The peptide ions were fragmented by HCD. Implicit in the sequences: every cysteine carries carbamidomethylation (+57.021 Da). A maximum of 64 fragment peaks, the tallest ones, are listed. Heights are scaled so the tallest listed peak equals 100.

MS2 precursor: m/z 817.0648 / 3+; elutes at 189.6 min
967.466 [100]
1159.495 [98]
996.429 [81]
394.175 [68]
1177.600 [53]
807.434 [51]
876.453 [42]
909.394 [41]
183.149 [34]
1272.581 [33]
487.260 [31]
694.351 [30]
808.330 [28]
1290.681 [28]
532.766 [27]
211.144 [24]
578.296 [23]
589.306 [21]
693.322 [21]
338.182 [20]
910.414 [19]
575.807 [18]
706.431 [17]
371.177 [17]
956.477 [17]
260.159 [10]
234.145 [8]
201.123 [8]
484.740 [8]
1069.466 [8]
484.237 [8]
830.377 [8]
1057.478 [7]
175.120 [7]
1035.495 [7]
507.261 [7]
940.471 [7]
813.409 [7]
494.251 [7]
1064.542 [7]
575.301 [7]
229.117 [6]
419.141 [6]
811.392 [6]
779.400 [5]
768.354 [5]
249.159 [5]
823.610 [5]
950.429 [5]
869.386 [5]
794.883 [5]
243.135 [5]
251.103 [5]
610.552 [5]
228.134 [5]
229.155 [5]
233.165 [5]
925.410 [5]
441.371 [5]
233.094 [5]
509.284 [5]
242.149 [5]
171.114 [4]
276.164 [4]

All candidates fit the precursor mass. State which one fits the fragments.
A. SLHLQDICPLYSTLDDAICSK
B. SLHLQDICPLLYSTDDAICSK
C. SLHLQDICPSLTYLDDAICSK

Candidate B.

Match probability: 99%
Ion assignments:
ion	m/z
PL-CO internal	183.149
b2	201.123
PL internal	211.144
DI internal	229.117
y2	234.145
LQ internal	242.149
YS internal	251.103
b3	338.182
ICP internal	371.177
y3	394.175
STDD internal	419.141
b8++	484.237
b8++ isotope	484.740
y4	507.261
b9++	532.766
y5	578.296
b10++	589.306
y6	693.322
b6	694.351
b7	807.434
precursor-NH3+++	811.392
y8	909.394
b8-NH3	950.429
b8	967.466
y9	996.429
y10	1159.495
b10	1177.600
y11	1272.581
b11	1290.681